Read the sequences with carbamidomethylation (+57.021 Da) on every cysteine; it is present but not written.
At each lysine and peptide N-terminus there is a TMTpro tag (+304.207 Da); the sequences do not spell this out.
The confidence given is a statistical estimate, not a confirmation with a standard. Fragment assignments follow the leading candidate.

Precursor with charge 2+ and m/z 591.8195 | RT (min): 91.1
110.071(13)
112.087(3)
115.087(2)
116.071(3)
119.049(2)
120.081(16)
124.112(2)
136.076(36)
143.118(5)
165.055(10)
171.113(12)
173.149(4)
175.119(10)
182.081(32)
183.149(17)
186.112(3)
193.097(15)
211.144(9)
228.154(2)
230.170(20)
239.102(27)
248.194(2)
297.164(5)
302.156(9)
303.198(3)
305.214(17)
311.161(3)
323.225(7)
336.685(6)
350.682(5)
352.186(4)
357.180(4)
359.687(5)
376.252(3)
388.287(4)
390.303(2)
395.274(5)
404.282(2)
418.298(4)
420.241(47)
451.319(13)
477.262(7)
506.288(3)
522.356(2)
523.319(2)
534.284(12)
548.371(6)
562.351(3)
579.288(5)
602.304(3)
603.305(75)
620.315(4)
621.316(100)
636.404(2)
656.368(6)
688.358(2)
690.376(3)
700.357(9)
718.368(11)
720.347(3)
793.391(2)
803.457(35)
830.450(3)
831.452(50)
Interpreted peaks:
- y1 +Y, 182.08
- y2 +G, 239.10
- y3 +L, 352.19
- b1 +D, 420.24
- b2 +G, 477.26
- b3 +G, 534.28
- b4 +S, 621.32
- b5 +P, 718.37
- b6 +I, 831.45
- b4-H2O, 603.31
- b5-H2O, 700.36
- a3, 506.29
- a5, 690.38
- a6, 803.46
- int(LG-CO), 143.12
- int(LG), 171.11
- int(PI-CO), 183.15
- int(PI), 211.14
- immonium Y, 136.08
- intact tag, 305.21
Shortlist: {"DGGSPILGY": 0.50, "DGGSPIIGY": 0.50}
These differ only by I and L, which have the same mass.
Measured neutral mass: 1181.624 Da

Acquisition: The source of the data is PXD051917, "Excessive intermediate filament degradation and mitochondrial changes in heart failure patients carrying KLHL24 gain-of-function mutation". Sample species: Homo sapiens. Protease: trypsin. Mass spectrometer Orbitrap Exploris 480, fragmentation HCD.